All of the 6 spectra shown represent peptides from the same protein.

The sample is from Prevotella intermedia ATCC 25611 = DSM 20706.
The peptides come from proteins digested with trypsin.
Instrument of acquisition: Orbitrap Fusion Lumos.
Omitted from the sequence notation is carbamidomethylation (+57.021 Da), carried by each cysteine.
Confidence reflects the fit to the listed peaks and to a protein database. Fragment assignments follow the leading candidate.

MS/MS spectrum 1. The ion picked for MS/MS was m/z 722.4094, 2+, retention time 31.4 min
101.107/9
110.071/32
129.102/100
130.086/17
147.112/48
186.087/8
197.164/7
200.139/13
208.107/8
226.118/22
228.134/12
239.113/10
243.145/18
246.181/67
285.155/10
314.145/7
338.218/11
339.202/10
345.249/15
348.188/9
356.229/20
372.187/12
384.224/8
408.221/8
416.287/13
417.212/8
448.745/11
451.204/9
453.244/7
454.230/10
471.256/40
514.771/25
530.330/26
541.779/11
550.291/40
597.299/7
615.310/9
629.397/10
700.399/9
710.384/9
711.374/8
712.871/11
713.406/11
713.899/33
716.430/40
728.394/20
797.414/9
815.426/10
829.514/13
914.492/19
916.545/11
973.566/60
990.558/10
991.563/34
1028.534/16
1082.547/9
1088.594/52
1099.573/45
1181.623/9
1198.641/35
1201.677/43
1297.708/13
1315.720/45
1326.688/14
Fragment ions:
* 147.11 = y1 +K
* 246.18 = y2 +V
* 345.25 = y3 +V
* 416.29 = y4 +A
* 530.33 = y5 +N
* 629.40 = y6 +V
* 716.43 = y7 +S
* 829.51 = y8 +I
* 916.55 = y9 +S
* 973.57 = y10 +G
* 1088.59 = y11 +D
* 1201.68 = y12 +L
* 1315.72 = y13 +N
* 243.15 = b2 +KN
* 356.23 = b3 +L
* 471.26 = b4 +D
* 615.31 = b6 +GS
* 728.39 = b7 +I
* 815.43 = b8 +S
* 914.49 = b9 +V
* 1028.53 = b10 +N
* 514.77 = b10²⁺
* 1099.57 = b11 +A
* 550.29 = b11²⁺
* 1198.64 = b12 +V
* 1297.71 = b13 +V
* 129.10 = y1-H2O
* 130.09 = y1-NH3
* 226.12 = b2-NH3
* 338.22 = b3-H2O
* 339.20 = b3-NH3
* 453.24 = b4-H2O
* 454.23 = b4-NH3
* 597.30 = b6-H2O
* 710.38 = b7-H2O
* 797.41 = b8-H2O
* 448.75 = b9-H2O²⁺
* 1082.55 = b11-NH3
* 541.78 = b11-NH3²⁺
* 1181.62 = b12-NH3
* 101.11 = a1
* 700.40 = a7
* 713.41 = parent-H2O²⁺
* 713.90 = parent-NH3²⁺
* 200.14 = internal NL-CO
* 228.13 = internal NL
* 285.16 = internal VNA
* 372.19 = internal SVNA
* 384.22 = internal VNAV
Suggested sequence: KNLDGSISVNAVVK [0.99]
Likely interfering peptide: NAQHPFTAIIGGSK/2 at m/z 720.88, with b2 186.09, b3 314.15, y4 348.19, b4 451.20, y10 990.56

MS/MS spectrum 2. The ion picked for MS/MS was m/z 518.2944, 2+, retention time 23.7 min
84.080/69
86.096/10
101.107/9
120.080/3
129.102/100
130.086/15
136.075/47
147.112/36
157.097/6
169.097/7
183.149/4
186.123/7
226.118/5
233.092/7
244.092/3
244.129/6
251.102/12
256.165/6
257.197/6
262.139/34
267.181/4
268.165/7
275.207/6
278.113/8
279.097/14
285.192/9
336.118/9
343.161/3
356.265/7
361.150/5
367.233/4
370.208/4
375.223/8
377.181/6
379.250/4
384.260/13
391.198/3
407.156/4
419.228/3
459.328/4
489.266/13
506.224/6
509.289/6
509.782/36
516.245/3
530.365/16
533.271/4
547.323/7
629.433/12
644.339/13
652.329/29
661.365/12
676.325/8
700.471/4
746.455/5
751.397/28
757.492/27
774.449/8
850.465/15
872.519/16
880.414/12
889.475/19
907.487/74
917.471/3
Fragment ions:
* 147.11 = y1 +K
* 262.14 = y2 +D
* 375.22 = y3 +I
* 489.27 = y4 +N
* 652.33 = y5 +Y
* 751.40 = y6 +V
* 850.47 = y7 +V
* 907.49 = y8 +G
* 186.12 = b2 +KG
* 285.19 = b3 +V
* 384.26 = b4 +V
* 547.32 = b5 +Y
* 661.37 = b6 +N
* 774.45 = b7 +I
* 889.48 = b8 +D
* 129.10 = y1-H2O
* 130.09 = y1-NH3
* 244.13 = y2-H2O
* 169.10 = b2-NH3
* 267.18 = b3-H2O
* 268.17 = b3-NH3
* 367.23 = b4-NH3
* 644.34 = b6-NH3
* 101.11 = a1
* 257.20 = a3
* 356.27 = a4
* 746.46 = a7
* 509.29 = parent-H2O²⁺
* 509.78 = parent-NH3²⁺
* 157.10 = internal GV
* 256.17 = internal GVV
* 278.11 = internal YN
* 343.16 = internal NID
* 377.18 = internal VYN
* 391.20 = internal YNI
* 419.23 = internal GVVY
* 506.22 = internal YNID
* 84.08 = immonium K-NH3
* 86.10 = immonium L/I
* 136.08 = immonium Y
Suggested sequence: KGVVYNIDK [0.99]

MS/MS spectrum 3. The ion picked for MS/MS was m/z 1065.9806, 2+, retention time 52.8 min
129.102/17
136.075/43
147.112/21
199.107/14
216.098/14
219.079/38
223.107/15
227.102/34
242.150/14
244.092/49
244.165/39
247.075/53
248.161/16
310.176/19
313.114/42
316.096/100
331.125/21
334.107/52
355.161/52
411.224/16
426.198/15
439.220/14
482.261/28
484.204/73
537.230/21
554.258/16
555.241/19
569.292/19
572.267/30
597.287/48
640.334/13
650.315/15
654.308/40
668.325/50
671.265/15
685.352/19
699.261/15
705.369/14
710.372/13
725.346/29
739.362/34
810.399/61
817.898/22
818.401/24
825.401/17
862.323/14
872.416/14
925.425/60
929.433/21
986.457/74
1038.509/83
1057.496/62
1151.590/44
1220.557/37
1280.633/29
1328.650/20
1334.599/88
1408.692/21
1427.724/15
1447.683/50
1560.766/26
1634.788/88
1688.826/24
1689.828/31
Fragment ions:
* 147.11 = y1 +K
* 310.18 = y2 +Y
* 439.22 = y3 +E
* 668.33 = y5 +TQ
* 739.36 = y6 +A
* 810.40 = y7 +A
* 925.43 = y8 +D
* 1038.51 = y9 +L
* 1151.59 = y10 +I
* 1280.63 = y11 +E
* 1408.69 = y12 +Q
* 1634.79 = y14 +PE
* 817.90 = y14²⁺
* 247.08 = b2 +DM
* 334.11 = b3 +S
* 129.10 = y1-H2O
* 650.32 = y5-H2O
* 316.10 = b3-H2O
* 219.08 = a2
* 355.16 = internal PEQ
* 484.20 = internal PEQE
* 710.37 = internal PEQEIL
* 136.08 = immonium Y
* 818.40 = y14²⁺ iso1
Suggested sequence: DMSYPEQEILDAATQEYK [0.99]
Likely interfering peptide: NESLGALINYAGGFAGDAYTK/2 at m/z 1066.52, with b2 244.09, y2 248.16, b3 331.13, y3 411.22, y4 482.26, b6 572.27, y5 597.29, y6 654.31, b7 685.35, y7 725.35, y8 872.42, y9 929.43, y10 986.46, y11 1057.50, y12 1220.56, y13 1334.60, y14 1447.68, y15 1560.77, y17 1688.83

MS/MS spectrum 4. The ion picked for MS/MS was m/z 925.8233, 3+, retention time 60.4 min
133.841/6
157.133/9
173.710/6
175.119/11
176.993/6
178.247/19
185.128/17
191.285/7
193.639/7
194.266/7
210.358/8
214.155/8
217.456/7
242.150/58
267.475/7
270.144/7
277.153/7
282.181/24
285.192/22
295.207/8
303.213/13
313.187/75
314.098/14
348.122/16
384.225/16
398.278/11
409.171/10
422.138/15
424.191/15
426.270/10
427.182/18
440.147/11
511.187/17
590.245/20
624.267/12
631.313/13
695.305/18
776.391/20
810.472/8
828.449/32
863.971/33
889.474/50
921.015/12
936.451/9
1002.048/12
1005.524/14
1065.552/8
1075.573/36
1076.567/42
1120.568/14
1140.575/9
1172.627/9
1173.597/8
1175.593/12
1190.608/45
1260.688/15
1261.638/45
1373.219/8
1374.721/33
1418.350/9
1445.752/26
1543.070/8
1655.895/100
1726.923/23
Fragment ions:
* 175.12 = y1 +R
* 303.21 = y2 +K
* 776.39 = y6
* 889.47 = y7 +L
* 1075.57 = y9 +SV
* 1190.61 = y10 +D
* 1261.64 = y11 +A
* 1374.72 = y12 +L
* 1445.75 = y13 +A
* 1655.90 = y15 +PL
* 828.45 = y15²⁺
* 1726.92 = y16 +A
* 863.97 = y16²⁺
* 1002.05 = y18²⁺ +YL
* 1175.59 = y21²⁺ +AEM[Oxidation]
* 242.15 = b3 +AGI
* 313.19 = b4 +A
* 426.27 = b5 +I
* 936.45 = b9
* 1120.57 = b11 +LA
* 214.16 = a3
* 285.19 = a4
* 398.28 = a5
* 157.13 = internal IA-CO
* 185.13 = internal IA
* 277.15 = internal YL
* 282.18 = internal LAP
* 348.12 = internal AEM[Oxidation]
* 422.14 = internal EM[Oxidation]Y-H2O
* 424.19 = internal M[Oxidation]YL
* 440.15 = internal EM[Oxidation]Y
* 511.19 = internal AEM[Oxidation]Y
Suggested sequence: AGIAIAEM[Oxidation]YLAPLALADSVLTENEKR [0.99]

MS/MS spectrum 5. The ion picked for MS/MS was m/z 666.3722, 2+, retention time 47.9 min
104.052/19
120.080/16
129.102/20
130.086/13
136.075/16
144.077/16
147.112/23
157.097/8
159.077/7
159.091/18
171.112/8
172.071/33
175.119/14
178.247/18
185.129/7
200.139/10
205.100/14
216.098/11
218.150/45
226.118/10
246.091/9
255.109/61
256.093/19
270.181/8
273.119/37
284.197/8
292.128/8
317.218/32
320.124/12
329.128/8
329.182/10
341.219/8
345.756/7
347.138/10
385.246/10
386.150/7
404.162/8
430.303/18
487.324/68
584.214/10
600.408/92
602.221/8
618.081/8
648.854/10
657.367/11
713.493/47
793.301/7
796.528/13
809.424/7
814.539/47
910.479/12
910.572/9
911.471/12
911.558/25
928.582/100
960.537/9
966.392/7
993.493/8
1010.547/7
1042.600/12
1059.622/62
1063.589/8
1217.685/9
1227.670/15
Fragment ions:
* 147.11 = y1 +K
* 218.15 = y2 +A
* 317.22 = y3 +V
* 430.30 = y4 +L
* 487.32 = y5 +G
* 600.41 = y6 +L
* 713.49 = y7 +I
* 814.54 = y8 +T
* 928.58 = y9 +N
* 1059.62 = y10 +M
* 1217.69 = y12 +GT
* 172.07 = b2 +NG
* 273.12 = b3 +T
* 404.16 = b4 +M
* 129.10 = y1-H2O
* 130.09 = y1-NH3
* 200.14 = y2-H2O
* 796.53 = y8-H2O
* 910.57 = y9-H2O
* 911.56 = y9-NH3
* 1042.60 = y10-NH3
* 255.11 = b3-H2O
* 256.09 = b3-NH3
* 386.15 = b4-H2O
* 602.22 = b6-NH3
* 144.08 = a2
* 657.37 = parent-H2O²⁺
* 159.08 = internal GT
* 171.11 = internal LG
* 216.10 = internal NT
* 246.09 = internal MN
* 270.18 = internal GLV
* 284.20 = internal ILG
* 329.13 = internal TMN-H2O
* 329.18 = internal NTI
* 341.22 = internal GLVA
* 347.14 = internal TMN
* 385.25 = internal TILG
* 104.05 = immonium M
Suggested sequence: NGTMNTILGLVAK [0.99]

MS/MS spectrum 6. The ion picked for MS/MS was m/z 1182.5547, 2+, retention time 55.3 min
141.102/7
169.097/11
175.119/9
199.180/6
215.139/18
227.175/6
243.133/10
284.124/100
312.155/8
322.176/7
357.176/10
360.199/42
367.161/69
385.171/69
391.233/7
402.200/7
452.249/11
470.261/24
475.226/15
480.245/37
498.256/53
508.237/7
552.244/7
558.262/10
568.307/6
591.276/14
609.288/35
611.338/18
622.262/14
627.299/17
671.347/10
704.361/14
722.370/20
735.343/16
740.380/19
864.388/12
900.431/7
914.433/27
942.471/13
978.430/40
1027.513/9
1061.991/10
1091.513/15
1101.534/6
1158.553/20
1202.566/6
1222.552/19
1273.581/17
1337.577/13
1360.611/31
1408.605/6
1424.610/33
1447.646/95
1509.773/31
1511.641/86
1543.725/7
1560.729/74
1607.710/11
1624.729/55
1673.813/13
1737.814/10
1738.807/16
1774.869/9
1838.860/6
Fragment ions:
* 175.12 = y1 +R
* 360.20 = y3 +AN
* 475.23 = y4 +D
* 622.26 = y5 +M[Oxidation]
* 735.34 = y6 +L
* 864.39 = y7 +E
* 978.43 = y8 +N
* 1091.51 = y9 +I
* 1222.55 = y10 +M
* 1337.58 = y11 +D
* 1424.61 = y12 +S
* 1511.64 = y13 +S
* 1624.73 = y14 +I
* 1737.81 = y15 +I
* 1838.86 = y16 +T
* 243.13 = b2 +EL
* 627.30 = b6
* 740.38 = b7 +I
* 558.26 = y5-CH4SO
* 671.35 = y6-CH4SO
* 914.43 = y8-CH4SO
* 1027.51 = y9-CH4SO
* 1158.55 = y10-CH4SO
* 1273.58 = y11-CH4SO
* 1360.61 = y12-CH4SO
* 1447.65 = y13-CH4SO
* 1560.73 = y14-CH4SO
* 1607.71 = y14-NH3
* 1673.81 = y15-CH4SO
* 1774.87 = y16-CH4SO
* 322.18 = b3-H2O
* 508.24 = b5-H2O
* 609.29 = b6-H2O
* 722.37 = b7-H2O
* 215.14 = a2
* 284.12 = internal PAD
* 357.18 = internal INE
* 385.17 = internal PADT
* 470.26 = internal INEL
* 498.26 = internal PADTI
* 611.34 = internal PADTII
* 1738.81 = y15 iso1
Suggested sequence: ELPADTIISSDMINELM[Oxidation]DANR [0.99]

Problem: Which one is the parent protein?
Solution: Cell division protein FtsA (ftsA, A0A2M8TW97).

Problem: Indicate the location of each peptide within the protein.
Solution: KNLDGSISVNAVVK (22-35), KGVVYNIDK (44-52), ELPADTIISSDMINELMDANR (94-114), DMSYPEQEILDAATQEYK (115-132), AGIAIAEMYLAPLALADSVLTENEKR (173-198), NGTMNTILGLVAK (361-373).

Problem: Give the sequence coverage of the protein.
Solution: Of the 482 residues in the protein, the peptides cover 101, or 21%.